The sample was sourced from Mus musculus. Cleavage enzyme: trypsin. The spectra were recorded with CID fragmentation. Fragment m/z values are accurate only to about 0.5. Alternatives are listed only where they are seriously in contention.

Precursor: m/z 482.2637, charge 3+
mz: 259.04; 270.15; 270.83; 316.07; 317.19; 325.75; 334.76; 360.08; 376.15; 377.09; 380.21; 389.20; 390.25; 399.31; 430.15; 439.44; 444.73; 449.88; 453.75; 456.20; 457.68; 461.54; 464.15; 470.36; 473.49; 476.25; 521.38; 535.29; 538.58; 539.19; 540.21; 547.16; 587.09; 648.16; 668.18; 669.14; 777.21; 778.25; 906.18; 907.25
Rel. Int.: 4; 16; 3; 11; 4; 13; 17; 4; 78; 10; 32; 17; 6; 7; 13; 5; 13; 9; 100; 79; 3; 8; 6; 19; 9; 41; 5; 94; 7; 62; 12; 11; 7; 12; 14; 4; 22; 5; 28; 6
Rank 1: [+229.1629]-SVMTEEYK[+229.1629]
Est. probability: 0.99
PTMs: a TMT 6/10/11-plex tag on the N-terminus and a TMT 6/10/11-plex tag on K8 | Calculated monoisotopic mass: 1443.7685 Da | Error: +0.5 ppm | Matched intensity: 75% | Neutral mass: 1443.769 Da | Residues the ladder does not order: S1-M3
Peak identities: [(270.15, "y2++"), (334.76, "y3++"), (376.15, "y1"), (377.09, "y1 isotope"), (380.21, "b5-H2O++"), (389.20, "b5++"), (399.31, "y4++"), (444.73, "b6-H2O++"), (449.88, "y5++"), (453.75, "b6++"), (476.25, "p-H2O+++"), (535.29, "b7++"), (539.19, "y2"), (540.21, "y2 isotope"), (547.16, "b3"), (648.16, "b4"), (668.18, "y3"), (669.14, "y3 isotope"), (777.21, "b5"), (778.25, "b5 isotope"), (906.18, "b6"), (907.25, "b6 isotope")]